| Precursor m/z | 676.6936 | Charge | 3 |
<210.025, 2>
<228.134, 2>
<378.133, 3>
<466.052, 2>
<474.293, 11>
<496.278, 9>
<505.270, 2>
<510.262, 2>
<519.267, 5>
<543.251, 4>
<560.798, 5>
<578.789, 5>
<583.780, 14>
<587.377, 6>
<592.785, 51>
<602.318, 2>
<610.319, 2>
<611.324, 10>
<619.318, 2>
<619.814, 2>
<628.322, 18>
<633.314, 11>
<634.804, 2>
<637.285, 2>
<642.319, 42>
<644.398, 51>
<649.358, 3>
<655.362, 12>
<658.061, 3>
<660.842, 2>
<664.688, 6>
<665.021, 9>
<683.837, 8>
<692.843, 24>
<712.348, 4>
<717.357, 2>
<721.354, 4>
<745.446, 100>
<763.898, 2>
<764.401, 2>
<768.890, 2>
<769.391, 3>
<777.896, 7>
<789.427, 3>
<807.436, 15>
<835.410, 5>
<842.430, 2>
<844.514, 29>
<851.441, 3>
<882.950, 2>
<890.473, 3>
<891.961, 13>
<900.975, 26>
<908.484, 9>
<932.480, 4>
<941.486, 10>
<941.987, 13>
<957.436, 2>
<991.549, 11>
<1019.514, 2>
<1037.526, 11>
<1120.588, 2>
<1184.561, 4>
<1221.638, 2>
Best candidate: VQVEHTITEM[+15.9949]VTGIDIVK - very strong
Modifications: oxidation on M10
Elemental formula: C88H150N22O30S
Matched intensity: 87%
Cleavages seen: 12 of 17
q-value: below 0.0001
Protein: Pyruvate carboxylase (pycA, A0A0H3JRU9)
Residues: 295-312
Species: Staphylococcus aureus
Measured neutral mass: 2027.059 Da
Ions assigned:
mz,ion
474.293,y4
587.377,y5
644.398,y6
745.446,y7
844.514,y8
991.549,y9
496.278,y9(2+)
1120.588,y10
560.798,y10(2+)
1221.638,y11
611.324,y11(2+)
851.441,y15(2+)
900.975,y16(2+)
228.134,b2
807.436,b7
908.484,b8
1037.526,b9
519.267,b9(2+)
1184.561,b10
592.785,b10(2+)
642.319,b11(2+)
692.843,b12(2+)
721.354,b13(2+)
777.896,b14(2+)
835.410,b15(2+)
941.486,b17(2+)
602.318,y11-18(2+)
842.430,y15-18(2+)
789.427,b7-18
890.473,b8-18
1019.514,b9-18
510.262,b9-18(2+)
583.780,b10-18(2+)
633.314,b11-18(2+)
683.837,b12-18(2+)
712.348,b13-18(2+)
768.890,b14-18(2+)
882.950,b16-18(2+)
932.480,b17-18(2+)
655.362,parent-64(3+)
378.133,int. TEM[+15.9949]
769.391,b14-18(2+) M+1
941.987,b17(2+) M+1

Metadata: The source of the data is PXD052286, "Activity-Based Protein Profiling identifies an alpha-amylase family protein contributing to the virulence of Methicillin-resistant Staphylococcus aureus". Species: Staphylococcus aureus. Recorded for this sample: strain: USA300 JE2; material: cells; medium: tryptic soy agar with 100 mM MgCl2; time: 24 h growth; extract: streptavidin enrichment of probe-labelled proteins. The proteins were cleaved with trypsin. Instrument and fragmentation method: LTQ Orbitrap, CID.